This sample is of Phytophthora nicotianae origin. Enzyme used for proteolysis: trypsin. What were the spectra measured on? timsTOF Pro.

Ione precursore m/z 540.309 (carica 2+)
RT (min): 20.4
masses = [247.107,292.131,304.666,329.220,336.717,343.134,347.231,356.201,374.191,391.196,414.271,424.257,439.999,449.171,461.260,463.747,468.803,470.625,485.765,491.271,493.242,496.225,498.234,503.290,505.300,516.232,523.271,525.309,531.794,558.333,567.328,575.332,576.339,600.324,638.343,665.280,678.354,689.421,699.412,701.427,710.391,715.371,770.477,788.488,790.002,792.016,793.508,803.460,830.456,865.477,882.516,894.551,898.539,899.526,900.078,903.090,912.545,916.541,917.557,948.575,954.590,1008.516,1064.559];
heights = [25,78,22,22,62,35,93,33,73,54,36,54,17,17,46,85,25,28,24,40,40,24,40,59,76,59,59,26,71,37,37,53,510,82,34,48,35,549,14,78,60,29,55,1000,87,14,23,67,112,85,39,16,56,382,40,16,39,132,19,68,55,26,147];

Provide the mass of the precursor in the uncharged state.
1078.603 Da, from (m/z − 1.00728) × 2.

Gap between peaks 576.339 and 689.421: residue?
A gap of 113.082 fits leucine or isoleucine (L/I), residue mass 113.084.

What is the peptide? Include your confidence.
* YQVLASASLK | 0.99

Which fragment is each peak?
292.131 (b2); 329.220 (y3-18); 347.231 (y3); 391.196 (b3); 505.300 (y5); 531.794 (p-17^2); 558.333 (y6-18); 576.339 (y6); 689.421 (y7); 715.371 (b7-18); 770.477 (y8-18); 788.488 (y8); 898.539 (y9-18); 899.526 (y9-17); 916.541 (y9)